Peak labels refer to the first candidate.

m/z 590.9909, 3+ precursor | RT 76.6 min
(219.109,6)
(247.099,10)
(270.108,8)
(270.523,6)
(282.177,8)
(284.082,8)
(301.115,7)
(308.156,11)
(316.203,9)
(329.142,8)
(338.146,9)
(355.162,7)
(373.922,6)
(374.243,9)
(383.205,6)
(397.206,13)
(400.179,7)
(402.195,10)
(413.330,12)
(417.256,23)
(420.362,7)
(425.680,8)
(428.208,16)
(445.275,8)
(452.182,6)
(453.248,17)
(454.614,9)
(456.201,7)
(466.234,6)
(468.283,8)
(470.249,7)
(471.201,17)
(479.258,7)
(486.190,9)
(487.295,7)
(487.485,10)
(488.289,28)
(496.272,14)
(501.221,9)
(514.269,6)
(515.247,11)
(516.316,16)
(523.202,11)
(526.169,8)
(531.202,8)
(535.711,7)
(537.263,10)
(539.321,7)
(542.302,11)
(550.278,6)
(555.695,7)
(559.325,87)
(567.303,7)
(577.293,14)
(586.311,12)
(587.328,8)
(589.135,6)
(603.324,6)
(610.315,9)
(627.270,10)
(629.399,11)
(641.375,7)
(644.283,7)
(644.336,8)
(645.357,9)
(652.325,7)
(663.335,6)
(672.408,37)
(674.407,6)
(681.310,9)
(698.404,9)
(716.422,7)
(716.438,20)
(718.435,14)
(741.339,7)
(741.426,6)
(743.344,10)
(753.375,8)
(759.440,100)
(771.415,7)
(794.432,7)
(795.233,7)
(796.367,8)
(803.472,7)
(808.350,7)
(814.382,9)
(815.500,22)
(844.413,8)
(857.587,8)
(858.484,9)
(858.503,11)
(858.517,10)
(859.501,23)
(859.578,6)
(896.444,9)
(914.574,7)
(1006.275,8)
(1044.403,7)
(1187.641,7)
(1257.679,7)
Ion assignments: 417.256: y3 +K[Carbamyl]AR | 488.289: y4 +A | 559.325: y5 +A | 672.408: y6 +L | 759.440: y7 +S | 858.503: y8 +V | 1257.679: y12 | 814.382: b8 | 542.302: y5-17 | 741.426: y7-18 | 496.272: b5-18 | 567.303: b6-18 | 329.142: internal NDV | 400.179: internal ANDV | 428.208: internal NDVV
Peptide call: GLETIANDVVSLAAK[Carbamyl]AR
Match probability: 0.90
PTMs: carbamylation on K15
Formula: C75H131N23O26
Precursor mass error: -7.2 ppm
Share of listed intensity explained: 33%
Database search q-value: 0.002
Observed mass: 1769.951 Da

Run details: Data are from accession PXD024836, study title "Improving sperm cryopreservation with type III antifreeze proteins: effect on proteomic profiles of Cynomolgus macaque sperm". Recorded for this sample: organism: Macaca fascicularis; material: sperm. The digest was prepared with trypsin. Measured on timsTOF Pro.